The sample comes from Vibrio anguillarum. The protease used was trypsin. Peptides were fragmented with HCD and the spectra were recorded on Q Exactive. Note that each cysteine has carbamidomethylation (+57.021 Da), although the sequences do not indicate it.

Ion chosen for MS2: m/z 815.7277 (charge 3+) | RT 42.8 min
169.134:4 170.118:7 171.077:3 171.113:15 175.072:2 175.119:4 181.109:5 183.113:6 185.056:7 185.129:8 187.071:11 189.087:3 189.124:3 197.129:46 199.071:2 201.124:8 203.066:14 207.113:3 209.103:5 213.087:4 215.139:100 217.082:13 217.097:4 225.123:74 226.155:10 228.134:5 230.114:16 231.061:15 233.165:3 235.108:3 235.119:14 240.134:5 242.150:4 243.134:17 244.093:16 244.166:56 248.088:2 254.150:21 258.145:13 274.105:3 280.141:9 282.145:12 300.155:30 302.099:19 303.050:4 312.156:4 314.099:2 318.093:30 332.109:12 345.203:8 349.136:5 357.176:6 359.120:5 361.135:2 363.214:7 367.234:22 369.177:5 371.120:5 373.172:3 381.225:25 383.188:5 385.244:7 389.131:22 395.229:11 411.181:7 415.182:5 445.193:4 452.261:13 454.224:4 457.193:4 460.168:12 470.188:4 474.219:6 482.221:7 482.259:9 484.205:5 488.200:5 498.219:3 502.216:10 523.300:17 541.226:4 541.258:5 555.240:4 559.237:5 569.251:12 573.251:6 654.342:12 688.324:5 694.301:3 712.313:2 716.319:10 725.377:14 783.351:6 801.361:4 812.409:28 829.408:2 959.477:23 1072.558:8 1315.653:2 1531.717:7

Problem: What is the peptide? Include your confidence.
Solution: ELGLSDDALTDDQLFSAMAAHPK
Confidence in the match: 0.99

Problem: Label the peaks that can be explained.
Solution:
int. LG	171.113
int. SD-CO	175.072
int. AH-CO	181.109
int. LS-H2O	183.113
int. SD-H2O	185.056
int. AL	185.129
int. DA	187.071
int. TD-CO	189.087
int. TD-H2O	199.071
int. LS	201.124
int. SD	203.066
int. FS-CO	207.113
int. AH	209.103
a2	215.139
int. TD	217.082
int. FS-H2O	217.097
b2-H2O	225.123
y2-H2O	226.155
int. DD	231.061
int. FS	235.108
int. HP	235.119
int. GLS-H2O	240.134
int. QL	242.150
b2	243.134
int. DQ	244.093
y2	244.166
int. GLS	258.145
int. AAH	280.141
b3-H2O	282.145
b3	300.155
int. DDA	302.099
int. TDD-H2O	314.099
int. SDD	318.093
int. TDD	332.109
int. DQL	357.176
int. DDQ	359.120
y3-H2O	363.214
int. GLSD	373.172
y3	381.225
int. SDDA	389.131
b4-H2O	395.229
int. MAAH	411.181
int. DDAL	415.182
int. LTDD	445.193
y4	452.261
int. TDDQ	460.168
b5-H2O	482.259
y5	523.300
y6	654.342
b7-H2O	712.313
y7	725.377
b8-H2O	783.351
b8	801.361
y8	812.409
y9	959.477
y10	1072.558
y12	1315.653
y14	1531.717